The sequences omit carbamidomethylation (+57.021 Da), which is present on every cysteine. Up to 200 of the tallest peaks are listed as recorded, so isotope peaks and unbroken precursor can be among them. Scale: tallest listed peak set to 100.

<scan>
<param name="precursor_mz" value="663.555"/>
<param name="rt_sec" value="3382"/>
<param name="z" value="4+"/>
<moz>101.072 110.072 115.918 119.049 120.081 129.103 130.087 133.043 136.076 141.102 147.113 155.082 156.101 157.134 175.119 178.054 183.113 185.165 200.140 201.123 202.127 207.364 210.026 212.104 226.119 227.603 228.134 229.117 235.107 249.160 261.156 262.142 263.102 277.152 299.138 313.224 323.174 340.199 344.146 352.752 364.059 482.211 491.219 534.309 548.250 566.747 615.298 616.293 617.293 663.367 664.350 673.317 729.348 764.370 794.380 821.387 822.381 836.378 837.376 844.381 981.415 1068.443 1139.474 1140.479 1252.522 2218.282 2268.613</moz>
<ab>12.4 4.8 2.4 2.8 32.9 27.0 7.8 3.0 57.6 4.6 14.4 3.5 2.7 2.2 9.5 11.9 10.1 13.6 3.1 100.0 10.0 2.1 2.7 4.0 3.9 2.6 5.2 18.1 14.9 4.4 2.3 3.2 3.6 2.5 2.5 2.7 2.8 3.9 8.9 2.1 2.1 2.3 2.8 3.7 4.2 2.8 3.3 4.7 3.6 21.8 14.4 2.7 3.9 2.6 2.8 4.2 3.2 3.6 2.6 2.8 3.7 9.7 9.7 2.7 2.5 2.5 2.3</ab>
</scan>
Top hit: DLDFNPNKQYYLASCGDDCKVK via the M+1 peak (good, 90%)
Modified residues: only the fixed ones; Matched intensity: 66%; Backbone bonds with an ion: 10 of 21; Precursor neutral mass: 2650.191 Da (M+1 peak)
Peak labels:
101.072  immonium Q
120.081  immonium F
129.103  y1-H2O
130.087  y1-NH3
133.043  immonium C(cam)
136.076  immonium Y
147.113  y1
201.123  a2
202.127  a2 isotope
212.104  internal NP
229.117  b2
235.107  internal DF-CO
263.102  internal DF
340.199  internal PNK
344.146  b3
482.211  y8-H2O²⁺
491.219  b4
534.309  y4
764.370  y6
794.380  internal PNKQYY
821.387  y7
981.415  y8
1068.443  y9
1139.474  y10
1140.479  y10 isotope
1252.522  b21²⁺

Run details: Derived from Homo sapiens. Sample conditions: material: colon tissue; method: LC-MS/MS, Q Exactive HF. Proteins were subjected to digestion with trypsin. Fragmentation mode: HCD.